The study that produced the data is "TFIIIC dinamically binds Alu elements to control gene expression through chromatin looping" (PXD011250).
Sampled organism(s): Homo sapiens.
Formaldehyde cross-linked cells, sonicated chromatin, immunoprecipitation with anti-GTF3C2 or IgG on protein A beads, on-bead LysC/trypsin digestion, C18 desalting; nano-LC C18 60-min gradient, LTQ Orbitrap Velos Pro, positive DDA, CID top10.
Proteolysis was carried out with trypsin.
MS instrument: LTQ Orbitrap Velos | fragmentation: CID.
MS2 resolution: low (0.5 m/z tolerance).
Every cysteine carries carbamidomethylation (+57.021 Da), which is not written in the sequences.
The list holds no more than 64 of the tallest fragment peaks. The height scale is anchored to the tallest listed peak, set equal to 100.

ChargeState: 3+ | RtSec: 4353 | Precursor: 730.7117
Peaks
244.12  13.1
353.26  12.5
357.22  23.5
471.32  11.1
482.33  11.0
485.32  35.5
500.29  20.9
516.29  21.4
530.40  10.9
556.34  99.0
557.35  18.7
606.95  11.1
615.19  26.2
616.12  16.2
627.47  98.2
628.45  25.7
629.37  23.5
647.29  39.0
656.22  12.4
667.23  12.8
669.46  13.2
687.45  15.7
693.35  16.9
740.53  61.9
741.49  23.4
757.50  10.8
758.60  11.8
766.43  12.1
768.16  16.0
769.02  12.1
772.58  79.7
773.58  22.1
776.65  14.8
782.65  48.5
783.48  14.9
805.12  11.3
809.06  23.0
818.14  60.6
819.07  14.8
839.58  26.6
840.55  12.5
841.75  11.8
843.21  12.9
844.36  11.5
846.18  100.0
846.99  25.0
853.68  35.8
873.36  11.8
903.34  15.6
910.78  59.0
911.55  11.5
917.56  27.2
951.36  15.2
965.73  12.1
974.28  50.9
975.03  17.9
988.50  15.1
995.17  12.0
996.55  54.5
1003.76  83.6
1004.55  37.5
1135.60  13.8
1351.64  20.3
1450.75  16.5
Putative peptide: ALSVEFPEMMSEVIAAQLPK (confidence 0.99)
Modifications: none
Formula: C98H160N22O30S2
Bond coverage: 13 of 19
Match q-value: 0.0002
Protein match: Progesterone receptor (PGR, P06401)
Location: 900-919
Species: Homo sapiens
Residues whose order the peaks leave open: A1-L2, S3-V4, P7-E8, S11-E12, P19-K20
Annotation: 244.12 is y2, 353.26 is b4-H2O, 357.22 is y3, 482.33 is b5-H2O, 485.32 is y4, 500.29 is b5, 556.34 is y5, 557.35 is y5 M+1, 627.47 is y6, 628.45 is y6 M+1, 647.29 is b6, 740.53 is y7, 741.49 is y7 M+1, 772.58 is y14 2+, 782.65 is b14 2+, 809.06 is b15-H2O 2+, 818.14 is b15 2+, 839.58 is y8, 840.55 is y8 M+1, 846.18 is y15 2+, 853.68 is b16 2+, 873.36 is b8, 910.78 is y16 2+, 917.56 is b17 2+, 974.28 is b18 2+, 1003.76 is y18 2+, 1135.60 is b10, 1351.64 is b12, 1450.75 is b13